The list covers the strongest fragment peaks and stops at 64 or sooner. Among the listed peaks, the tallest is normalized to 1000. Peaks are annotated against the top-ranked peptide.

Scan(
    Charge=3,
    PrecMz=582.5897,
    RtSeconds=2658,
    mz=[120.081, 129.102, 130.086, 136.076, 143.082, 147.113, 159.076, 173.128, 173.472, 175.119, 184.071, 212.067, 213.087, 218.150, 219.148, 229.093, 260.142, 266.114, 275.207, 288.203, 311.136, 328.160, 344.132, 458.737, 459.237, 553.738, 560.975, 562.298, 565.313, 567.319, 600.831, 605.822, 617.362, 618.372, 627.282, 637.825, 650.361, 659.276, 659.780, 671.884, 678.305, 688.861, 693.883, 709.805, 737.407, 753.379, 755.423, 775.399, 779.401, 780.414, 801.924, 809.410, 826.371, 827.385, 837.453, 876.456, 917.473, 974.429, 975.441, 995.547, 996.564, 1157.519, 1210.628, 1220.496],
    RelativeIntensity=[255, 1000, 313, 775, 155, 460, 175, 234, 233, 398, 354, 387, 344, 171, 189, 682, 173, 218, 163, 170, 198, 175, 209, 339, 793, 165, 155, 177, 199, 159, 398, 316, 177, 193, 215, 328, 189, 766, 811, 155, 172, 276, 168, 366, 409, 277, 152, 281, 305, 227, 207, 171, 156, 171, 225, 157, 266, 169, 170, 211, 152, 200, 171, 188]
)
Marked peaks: 147.113 y1 +K, 275.207 y2 +K, 827.385 y6, 974.429 y7 +M(ox), 1220.496 y9 +DM, 659.276 y10++ +P, 709.805 y11++ +T, 229.093 b2 +NN, 328.160 b3 +V, 129.102 y1-H2O, 130.086 y1-NH3, 627.282 y10-CH4SO++, 212.067 b2-NH3, 311.136 b3-NH3, 136.076 Y immonium, 659.780 y10++ isotope, 975.441 y7 isotope
Leading candidate: NNVTPDMM(ox)EEMYKK
Reliability: moderate
Competing matches: NNVTPDMMEEM(ox)YKK - very low
From protein: Large ribosomal subunit protein uL18 (Rpl5, P47962)
Protein positions: 229-242
Organism: Mus musculus

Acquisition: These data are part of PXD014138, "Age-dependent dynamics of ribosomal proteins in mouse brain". The specimen is from Mus musculus. Sample details: strain: CD-1 IGS. Protease: trypsin. Spectra from Orbitrap Fusion.